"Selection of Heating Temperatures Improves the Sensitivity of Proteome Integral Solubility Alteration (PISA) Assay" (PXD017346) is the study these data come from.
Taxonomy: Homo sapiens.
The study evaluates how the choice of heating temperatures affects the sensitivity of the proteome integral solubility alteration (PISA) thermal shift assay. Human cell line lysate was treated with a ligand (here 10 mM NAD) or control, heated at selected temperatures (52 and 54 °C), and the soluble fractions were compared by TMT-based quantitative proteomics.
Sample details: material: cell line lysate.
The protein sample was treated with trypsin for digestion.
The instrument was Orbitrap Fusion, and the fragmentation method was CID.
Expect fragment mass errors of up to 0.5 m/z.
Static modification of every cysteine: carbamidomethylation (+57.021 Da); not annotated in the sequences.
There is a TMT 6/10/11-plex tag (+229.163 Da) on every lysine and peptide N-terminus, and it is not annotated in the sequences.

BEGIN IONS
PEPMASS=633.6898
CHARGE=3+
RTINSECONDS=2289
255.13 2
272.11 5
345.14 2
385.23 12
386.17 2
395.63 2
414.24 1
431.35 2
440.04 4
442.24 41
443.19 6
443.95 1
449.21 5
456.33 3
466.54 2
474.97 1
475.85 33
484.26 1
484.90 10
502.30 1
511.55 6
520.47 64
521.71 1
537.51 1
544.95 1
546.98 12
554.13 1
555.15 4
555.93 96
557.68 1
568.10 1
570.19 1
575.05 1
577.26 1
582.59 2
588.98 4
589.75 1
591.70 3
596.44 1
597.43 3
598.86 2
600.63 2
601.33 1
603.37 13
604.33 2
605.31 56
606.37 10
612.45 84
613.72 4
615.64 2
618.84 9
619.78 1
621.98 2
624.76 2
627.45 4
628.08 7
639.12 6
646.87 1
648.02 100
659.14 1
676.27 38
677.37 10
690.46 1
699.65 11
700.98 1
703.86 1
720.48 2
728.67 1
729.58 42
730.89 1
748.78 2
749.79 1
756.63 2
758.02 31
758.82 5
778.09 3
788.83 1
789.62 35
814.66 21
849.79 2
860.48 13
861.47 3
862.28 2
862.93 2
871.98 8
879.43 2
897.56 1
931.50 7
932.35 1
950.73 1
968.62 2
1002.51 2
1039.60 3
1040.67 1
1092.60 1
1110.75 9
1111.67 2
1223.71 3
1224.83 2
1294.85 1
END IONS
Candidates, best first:
#1 IINEPTAAAIAYGLD(-h2o)R [0.85]
PTMs: dehydration on D15; Calculated mass: 1898.0465 Da; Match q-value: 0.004; Precursor neutral mass: 1898.048 Da
Marked peaks: 255.13 (y2-NH3) | 272.11 (y2) | 385.23 (y3) | 386.17 (y3 isotope) | 442.24 (y4) | 443.19 (y4 isotope) | 456.33 (b2) | 466.54 (y9++) | 484.90 (b7++) | 520.47 (b8++) | 546.98 (b9-H2O++) | 555.93 (b9++) | 603.37 (b10-H2O++) | 605.31 (y5) | 606.37 (y5 isotope) | 612.45 (b10++) | 648.02 (b11++) | 676.27 (y6) | 677.37 (y6 isotope) | 720.48 (b12-H2O++) | 729.58 (b12++) | 758.02 (b13++) | 789.62 (y7) | 814.66 (b14++) | 860.48 (y8) | 861.47 (y8 isotope) | 862.93 (b15++) | 879.43 (b6-H2O) | 931.50 (y9) | 932.35 (y9 isotope) | 1039.60 (b8) | 1040.67 (b8 isotope) | 1110.75 (b9) | 1111.67 (b9 isotope) | 1223.71 (b10) | 1224.83 (b10 isotope)